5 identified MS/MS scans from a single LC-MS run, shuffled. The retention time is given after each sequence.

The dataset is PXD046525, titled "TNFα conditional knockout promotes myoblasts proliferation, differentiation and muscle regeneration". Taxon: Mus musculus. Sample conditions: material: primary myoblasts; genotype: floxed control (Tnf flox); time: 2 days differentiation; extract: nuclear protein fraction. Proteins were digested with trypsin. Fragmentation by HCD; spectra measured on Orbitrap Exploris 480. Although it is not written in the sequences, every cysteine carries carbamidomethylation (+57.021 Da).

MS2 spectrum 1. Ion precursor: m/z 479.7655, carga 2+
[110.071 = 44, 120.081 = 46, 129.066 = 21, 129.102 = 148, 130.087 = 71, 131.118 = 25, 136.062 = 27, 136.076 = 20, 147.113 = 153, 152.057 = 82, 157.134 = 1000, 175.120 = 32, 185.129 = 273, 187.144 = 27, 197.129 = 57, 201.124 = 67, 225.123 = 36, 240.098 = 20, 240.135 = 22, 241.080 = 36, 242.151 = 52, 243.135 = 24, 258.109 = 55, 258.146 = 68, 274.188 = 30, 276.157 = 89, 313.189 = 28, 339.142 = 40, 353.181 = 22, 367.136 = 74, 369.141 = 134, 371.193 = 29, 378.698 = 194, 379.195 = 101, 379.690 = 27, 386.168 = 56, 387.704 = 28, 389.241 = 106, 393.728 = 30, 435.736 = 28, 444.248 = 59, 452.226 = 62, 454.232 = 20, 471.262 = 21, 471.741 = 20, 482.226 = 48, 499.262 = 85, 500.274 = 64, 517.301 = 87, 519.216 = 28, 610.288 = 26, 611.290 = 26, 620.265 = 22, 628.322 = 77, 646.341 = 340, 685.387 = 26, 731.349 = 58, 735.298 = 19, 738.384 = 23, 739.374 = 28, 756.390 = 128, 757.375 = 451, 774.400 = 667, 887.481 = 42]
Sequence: ALQEQLEK
Estimated confidence: confident
Fragment annotation:
ion	m/z
y1-H2O	129.102
y1-NH3	130.087
y1	147.113
a2	157.134
b2	185.129
int. LE-H2O	225.123
int. QE-H2O	240.098
int. LQ	242.151
int. LE	243.135
int. QE	258.109
y2-H2O	258.146
y2	276.157
b3	313.189
int. LQE-H2O	353.181
int. LQE	371.193
y6-H2O²⁺	378.698
y6-NH3²⁺	379.195
int. QEQ	386.168
y6²⁺	387.704
y3	389.241
y7-NH3²⁺	435.736
y7²⁺	444.248
y4-NH3	500.274
y4	517.301
y5	646.341
y6-H2O	756.390
y6-NH3	757.375
y6	774.400
y7	887.481
RT (min): 14.6

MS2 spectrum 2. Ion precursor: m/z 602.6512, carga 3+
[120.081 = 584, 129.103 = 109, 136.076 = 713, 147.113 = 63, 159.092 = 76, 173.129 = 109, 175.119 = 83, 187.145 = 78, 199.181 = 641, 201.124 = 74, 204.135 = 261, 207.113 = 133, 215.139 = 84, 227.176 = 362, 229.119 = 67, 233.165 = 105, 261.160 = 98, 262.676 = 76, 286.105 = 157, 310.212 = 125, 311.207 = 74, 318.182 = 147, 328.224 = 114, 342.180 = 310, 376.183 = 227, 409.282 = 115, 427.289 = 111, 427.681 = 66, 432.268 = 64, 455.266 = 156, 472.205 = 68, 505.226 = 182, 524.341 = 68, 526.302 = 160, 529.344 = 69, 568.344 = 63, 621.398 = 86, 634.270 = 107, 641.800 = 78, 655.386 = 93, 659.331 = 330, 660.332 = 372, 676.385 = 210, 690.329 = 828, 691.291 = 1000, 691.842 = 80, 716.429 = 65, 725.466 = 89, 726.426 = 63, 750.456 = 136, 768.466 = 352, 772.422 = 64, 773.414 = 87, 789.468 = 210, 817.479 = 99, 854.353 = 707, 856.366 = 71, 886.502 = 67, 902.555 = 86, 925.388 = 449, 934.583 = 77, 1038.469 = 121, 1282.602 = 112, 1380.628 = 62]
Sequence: IITVPPFLAYGEEGDGK
Estimated confidence: confident
Fragment annotation:
ion	m/z
F immonium	120.081
y1-H2O	129.103
Y immonium	136.076
y1	147.113
int. TV-CO	173.129
int. IT-CO	187.145
a2	199.181
int. TV	201.124
y2	204.135
int. IT	215.139
b2	227.176
int. FL-CO	233.165
int. FL	261.160
b3-H2O	310.212
b3	328.224
int. PPF	342.180
y4	376.183
b4-H2O	409.282
b4	427.289
y8²⁺	427.681
int. PPFL	455.266
y5	505.226
b5	524.341
int. PPFLA	526.302
b6	621.398
y6	634.270
y12²⁺	641.800
y13²⁺	690.329
y7	691.291
b7-H2O	750.456
b7	768.466
y8	854.353
y9	925.388
b9-H2O	934.583
y10	1038.469
y12	1282.602
RT (min): 82.6

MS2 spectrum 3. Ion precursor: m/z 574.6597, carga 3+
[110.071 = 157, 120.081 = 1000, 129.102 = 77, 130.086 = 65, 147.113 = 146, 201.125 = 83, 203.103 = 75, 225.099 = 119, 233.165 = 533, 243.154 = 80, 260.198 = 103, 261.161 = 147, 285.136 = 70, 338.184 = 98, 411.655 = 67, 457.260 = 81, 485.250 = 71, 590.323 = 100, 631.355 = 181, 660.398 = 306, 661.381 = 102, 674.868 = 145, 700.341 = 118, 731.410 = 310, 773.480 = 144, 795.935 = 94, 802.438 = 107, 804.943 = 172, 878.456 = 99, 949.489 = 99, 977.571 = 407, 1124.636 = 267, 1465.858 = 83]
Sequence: LFLSHFGFLSLEALK
Estimated confidence: confident
Fragment annotation:
ion	m/z
H immonium	110.071
F immonium	120.081
y1-H2O	129.102
y1-NH3	130.086
y1	147.113
int. LS	201.125
int. SH	225.099
a2	233.165
b2-H2O	243.154
y2	260.198
b2	261.161
int. HF	285.136
int. LSH	338.184
int. FLSH	485.250
y11²⁺	631.355
y6	660.398
y12²⁺	674.868
y13²⁺	731.410
y7	773.480
y14-H2O²⁺	795.935
b7	802.438
y14²⁺	804.943
b8	949.489
y9	977.571
y10	1124.636
RT (min): 87.0

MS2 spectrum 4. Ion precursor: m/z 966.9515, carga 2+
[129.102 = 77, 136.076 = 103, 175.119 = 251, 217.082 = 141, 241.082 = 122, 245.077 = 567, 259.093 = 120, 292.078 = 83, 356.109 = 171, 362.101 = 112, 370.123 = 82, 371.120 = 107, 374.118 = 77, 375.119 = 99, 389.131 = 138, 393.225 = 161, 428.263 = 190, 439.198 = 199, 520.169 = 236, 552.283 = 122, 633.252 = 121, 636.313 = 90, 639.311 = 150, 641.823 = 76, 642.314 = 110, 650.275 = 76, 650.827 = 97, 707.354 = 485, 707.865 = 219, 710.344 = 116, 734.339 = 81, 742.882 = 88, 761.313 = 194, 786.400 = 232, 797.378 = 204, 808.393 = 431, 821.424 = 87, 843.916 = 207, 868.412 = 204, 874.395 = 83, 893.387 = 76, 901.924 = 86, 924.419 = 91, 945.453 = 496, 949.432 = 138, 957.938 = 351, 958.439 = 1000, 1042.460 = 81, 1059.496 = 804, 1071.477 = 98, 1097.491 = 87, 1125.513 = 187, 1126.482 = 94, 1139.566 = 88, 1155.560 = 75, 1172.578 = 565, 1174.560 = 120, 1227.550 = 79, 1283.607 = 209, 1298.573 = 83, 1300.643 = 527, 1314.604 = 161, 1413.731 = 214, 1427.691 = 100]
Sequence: MDDSALQLNHTANEFAR
Estimated confidence: confident
Fragment annotation:
ion	m/z
y1	175.119
b3	362.101
int. DDSA	389.131
y3	393.225
b5	520.169
b6	633.252
y5	636.313
y11-H2O²⁺	641.823
y11-NH3²⁺	642.314
y11²⁺	650.827
y6	707.354
y13²⁺	742.882
b7	761.313
y14²⁺	786.400
y7	808.393
y15²⁺	843.916
b8	874.395
y8	945.453
precursor-H2O²⁺	957.938
precursor-NH3²⁺	958.439
y9-NH3	1042.460
y9	1059.496
b10	1125.513
y10-NH3	1155.560
y10	1172.578
y11-NH3	1283.607
y11	1300.643
y12	1413.731
RT (min): 44.9

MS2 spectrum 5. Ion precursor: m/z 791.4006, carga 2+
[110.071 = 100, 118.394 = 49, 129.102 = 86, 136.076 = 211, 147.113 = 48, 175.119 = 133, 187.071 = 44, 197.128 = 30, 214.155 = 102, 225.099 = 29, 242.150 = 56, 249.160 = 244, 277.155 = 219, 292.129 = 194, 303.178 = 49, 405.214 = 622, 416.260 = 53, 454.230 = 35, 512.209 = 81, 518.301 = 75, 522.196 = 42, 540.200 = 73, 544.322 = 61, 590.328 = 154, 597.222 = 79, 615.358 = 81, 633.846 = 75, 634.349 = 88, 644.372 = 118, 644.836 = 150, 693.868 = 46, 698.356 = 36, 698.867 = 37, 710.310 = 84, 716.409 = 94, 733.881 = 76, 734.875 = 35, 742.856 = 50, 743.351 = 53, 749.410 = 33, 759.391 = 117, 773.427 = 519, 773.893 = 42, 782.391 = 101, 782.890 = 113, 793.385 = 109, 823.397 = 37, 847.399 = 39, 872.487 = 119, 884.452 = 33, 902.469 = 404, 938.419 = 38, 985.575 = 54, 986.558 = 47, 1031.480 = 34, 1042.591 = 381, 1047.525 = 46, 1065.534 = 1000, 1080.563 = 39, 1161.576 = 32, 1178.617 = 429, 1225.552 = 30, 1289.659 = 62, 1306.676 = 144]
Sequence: DAESHGLIDEQVLR
Estimated confidence: confident
Fragment annotation:
ion	m/z
H immonium	110.071
y1	175.119
b2	187.071
a5	512.209
b5-H2O	522.196
b5	540.200
y10²⁺	590.328
b6	597.222
y11²⁺	633.846
y11²⁺+i	634.349
y5	644.372
y12²⁺	698.356
b7	710.310
y13²⁺	733.881
y6	759.391
precursor-H2O²⁺	782.391
precursor-NH3²⁺	782.890
b8	823.397
y7	872.487
b9	938.419
y8	985.575
y9	1042.591
RT (min): 43.6